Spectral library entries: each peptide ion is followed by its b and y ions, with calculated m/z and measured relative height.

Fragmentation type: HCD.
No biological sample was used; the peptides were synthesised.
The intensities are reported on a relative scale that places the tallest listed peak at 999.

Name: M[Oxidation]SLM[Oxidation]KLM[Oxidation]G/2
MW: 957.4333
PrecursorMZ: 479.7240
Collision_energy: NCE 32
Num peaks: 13
223.075 669 y_2
235.075 539 b_2
336.159 200 y_3
348.159 370 b_3
362.690 120 y_6(2+)
406.206 70 y_7(2+)
464.254 789 y_4
495.194 110 b_4
611.289 999 y_5
623.289 110 b_5
724.373 450 y_6
736.373 160 b_6
811.405 340 y_7

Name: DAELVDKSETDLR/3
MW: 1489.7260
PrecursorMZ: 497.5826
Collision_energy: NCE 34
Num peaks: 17
175.119 360 y_1
187.071 599 b_2
288.203 609 y_2
316.114 290 b_3
403.230 50 y_3
424.727 290 y_7(2+)
429.198 40 b_4
482.241 330 y_8(2+)
504.278 190 y_4
531.775 350 y_9(2+)
588.317 170 y_10(2+)
633.320 300 y_5
652.838 100 y_11(2+)
720.352 999 y_6
848.447 270 y_7
963.474 420 y_8
1062.543 100 y_9

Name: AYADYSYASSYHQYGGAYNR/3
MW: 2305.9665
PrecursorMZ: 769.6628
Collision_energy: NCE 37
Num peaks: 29
175.119 170 y_1
235.108 999 b_2
289.162 70 y_2
306.145 120 b_3
421.172 120 b_4
452.225 80 y_3
523.262 40 y_4
533.247 220 y_9(2+)
580.284 90 y_5
614.778 40 y_10(2+)
637.305 470 y_6
658.294 60 y_11(2+)
671.267 20 b_6
701.810 90 y_12(2+)
737.329 100 y_13(2+)
800.369 679 y_7
818.861 80 y_14(2+)
862.377 80 y_15(2+)
928.427 589 y_8
943.908 40 y_16(2+)
992.400 20 b_9
1001.422 20 y_17(2+)
1065.486 440 y_9
1228.549 150 y_10
1315.581 160 y_11
1402.613 200 y_12
1473.651 150 y_13
1636.714 40 y_14
1723.746 20 y_15

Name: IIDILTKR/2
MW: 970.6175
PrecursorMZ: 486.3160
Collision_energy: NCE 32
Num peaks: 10
175.119 170 y_1
227.175 120 b_2
342.202 200 b_3
373.232 90 y_6(2+)
404.262 110 y_3
429.774 100 y_7(2+)
517.346 240 y_4
630.430 210 y_5
745.457 999 y_6
858.541 200 y_7

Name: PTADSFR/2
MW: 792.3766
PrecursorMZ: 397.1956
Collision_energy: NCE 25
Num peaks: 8
175.119 40 y_1
199.108 190 b_2
322.187 10 y_2
385.172 40 b_4
409.219 190 y_3
524.246 160 y_4
595.283 729 y_5
696.331 999 y_6

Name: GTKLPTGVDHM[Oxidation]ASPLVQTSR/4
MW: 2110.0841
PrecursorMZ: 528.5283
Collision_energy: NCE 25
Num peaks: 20
175.119 30 y_1
246.132 60 y_4(2+)
262.151 60 y_2
295.666 100 y_5(2+)
363.199 320 y_3
400.255 60 b_4
400.735 70 y_7(2+)
437.884 120 b_13(3+)
470.234 50 b_14(3+)
491.257 879 y_4
507.929 20 b_15(3+)
577.287 20 b_11(2+)
590.326 360 y_5
612.806 60 b_12(2+)
656.322 589 b_13(2+)
703.410 30 y_6
704.848 60 b_14(2+)
761.390 999 b_15(2+)
800.462 40 y_7
810.924 150 b_16(2+)